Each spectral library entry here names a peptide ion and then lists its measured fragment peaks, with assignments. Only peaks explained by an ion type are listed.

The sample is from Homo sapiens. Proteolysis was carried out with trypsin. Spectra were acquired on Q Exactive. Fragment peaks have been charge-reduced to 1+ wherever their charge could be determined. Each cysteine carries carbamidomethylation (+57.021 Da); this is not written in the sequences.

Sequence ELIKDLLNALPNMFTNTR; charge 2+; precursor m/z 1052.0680
175.118 5 y1+
215.140 14 a2+
242.187 9 int(IK)
243.135 25 b2+
357.214 5 int(IKD)
470.298 4 int(LIKD)
581.326 12 b5-H2O+
599.339 15 b5+
712.425 5 b6+
874.459 4 y15++
980.463 100 y8+
1093.538 26 y9+
1164.578 27 y10+
1278.626 50 y11+
1391.725 18 y12+
1504.778 13 y13+
Confidence in the match: confident, 98%

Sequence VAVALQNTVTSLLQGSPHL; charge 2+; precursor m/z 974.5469
101.072 17 Imm-Q
110.072 14 Imm-H
143.118 23 a2+
171.113 81 b2+
185.129 16 int(AL)
216.097 22 int(NT)
235.118 23 int(PH)
242.150 92 int(LQ)
269.161 54 y2+
270.180 86 b3+
284.197 22 int(VAL)
341.219 54 b4+
355.234 57 int(LLQ)
366.212 100 y3+
510.268 27 y5+
621.296 28 y6-NH3+
638.324 17 y6+
751.409 30 y7+
864.487 14 y8+
1052.559 79 y10+
1151.638 26 y11+
1366.726 21 y13+
Confidence in the match: confident, 99%

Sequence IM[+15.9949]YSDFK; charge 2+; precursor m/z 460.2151
101.108 7 Imm-K
120.081 35 Imm-F
129.102 100 y1-H2O+
130.086 38 y1-NH3+
136.076 49 Imm-Y
147.113 73 y1+
197.128 26 b2-CH4SO+
261.126 16 b2+
294.181 73 y2+
409.209 11 y3+
496.240 14 y4+
562.250 8 b5-CH4SO+
659.304 32 y5+
742.338 35 y6-CH4SO+
806.335 21 y6+
Confidence in the match: confident, 99%

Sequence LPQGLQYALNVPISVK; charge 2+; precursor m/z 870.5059
101.072 22 Imm-Q
129.102 7 y1-H2O+
130.086 8 y1-NH3+
136.076 15 Imm-Y
147.113 18 y1+
183.149 21 a2+
186.088 5 int(QG)
198.124 4 int(PQ-CO)
211.144 16 b2+
226.119 23 int(PQ)
228.134 5 int(LN)
246.181 9 y2+
280.166 15 int(PIS-H2O)
283.141 22 int(PQG)
298.177 11 int(PIS)
299.171 16 int(QGL)
321.193 5 b3-H2O+
333.214 30 y3+
339.202 4 b3+
368.232 14 a4+
396.227 37 b4+
462.237 4 int(GLQY)
481.314 18 a5+
509.309 8 b5+
524.283 12 int(PQGLQ)
543.351 100 y5+
637.367 10 b6+
642.418 9 y6+
687.346 8 int(PQGLQY)
756.456 16 y7+
800.424 4 b7+
940.587 16 y9+
984.542 4 b9+
1098.604 6 b10+
1103.650 31 y10+
1197.662 18 b11+
1214.682 6 y11-NH3+
1231.705 17 y11+
1344.777 4 y12+
1401.819 20 y13+
1626.920 30 y15+
Confidence in the match: confident, 99%